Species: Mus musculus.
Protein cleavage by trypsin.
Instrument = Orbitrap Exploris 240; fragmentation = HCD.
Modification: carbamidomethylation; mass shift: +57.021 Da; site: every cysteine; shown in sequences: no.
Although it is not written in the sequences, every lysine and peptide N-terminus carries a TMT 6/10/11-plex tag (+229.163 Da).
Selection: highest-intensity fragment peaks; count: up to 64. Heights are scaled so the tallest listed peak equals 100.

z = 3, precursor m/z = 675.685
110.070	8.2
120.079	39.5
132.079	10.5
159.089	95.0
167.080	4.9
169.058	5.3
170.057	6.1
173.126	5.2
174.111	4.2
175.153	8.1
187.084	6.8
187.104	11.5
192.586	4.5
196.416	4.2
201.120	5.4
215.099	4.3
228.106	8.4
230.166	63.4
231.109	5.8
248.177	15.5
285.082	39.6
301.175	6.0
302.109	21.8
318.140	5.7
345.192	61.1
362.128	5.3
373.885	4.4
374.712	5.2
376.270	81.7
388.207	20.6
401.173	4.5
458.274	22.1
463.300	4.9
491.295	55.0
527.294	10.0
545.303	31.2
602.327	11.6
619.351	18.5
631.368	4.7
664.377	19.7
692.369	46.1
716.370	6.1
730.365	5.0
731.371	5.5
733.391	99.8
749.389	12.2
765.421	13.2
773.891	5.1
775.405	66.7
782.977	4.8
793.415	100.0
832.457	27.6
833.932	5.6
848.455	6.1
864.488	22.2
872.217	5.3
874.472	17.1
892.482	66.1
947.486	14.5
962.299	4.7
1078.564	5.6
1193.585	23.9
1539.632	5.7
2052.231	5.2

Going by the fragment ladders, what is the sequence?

For precursor m/z 675.685 and charge 3+: neutral mass 2024.033 Da.

Reading from the C-terminal end, the y series starts at water plus a proton (19.018):
y1 376.270: +357.252 = K(+229.16)
y2 491.295: +115.025 = D
y3 619.351: +128.056 = Q
y? 733.391: +114.040 = tentatively N, or G + G
y? 832.457: +99.066 = V
y? 947.486: +115.029 = D
Final y -> MH+: 1077.55 = residues left unassigned

b series read N-terminus first; origin at a proton (1.007):
b1 345.192: +344.185 = tentatively D, after taking off the terminal +229.16
b2 458.274: +113.082 = L/I
b3 545.303: +87.029 = S
b4 692.369: +147.066 = F
b5 793.415: +101.046 = T
b6 892.482: +99.067 = V
b7 1078.564: +186.082 = W
b8 1193.585: +115.021 = D

Sequence with mass gaps: <gap 344.185>LSFTVWDV<gap 114.040>QDK. Any L could be I.

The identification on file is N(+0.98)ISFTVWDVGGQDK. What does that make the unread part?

The gap of 344.185 is (+229.16)-N(+0.98), calculated 344.190.
The gap of 114.040 is GG, calculated 114.043.
Calculated mass 2024.062 Da; observed 2024.033 Da.

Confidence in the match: very strong
Fragment assignments: {"793.415": "b5", "733.391": "y5", "159.089": "immonium W", "376.270": "y1", "775.405": "b5-H2O", "892.482": "b6", "230.166": "tag ion", "345.192": "b1", "491.295": "y2", "692.369": "b4", "120.079": "immonium F", "545.303": "b3", "832.457": "y6", "1193.585": "b8", "864.488": "a6", "458.274": "b2", "302.109": "int(WD)", "664.377": "a4", "619.351": "y3", "874.472": "b6-H2O", "947.486": "y7", "765.421": "a5", "602.327": "y3-NH3", "187.104": "int(DV-CO)", "527.294": "b3-H2O", "716.370": "y5-NH3", "301.175": "y3-H2O^2", "1078.564": "b7", "201.120": "int(IS)", "173.126": "int(IS-CO)", "401.173": "int(VWD)", "215.099": "int(DV)"}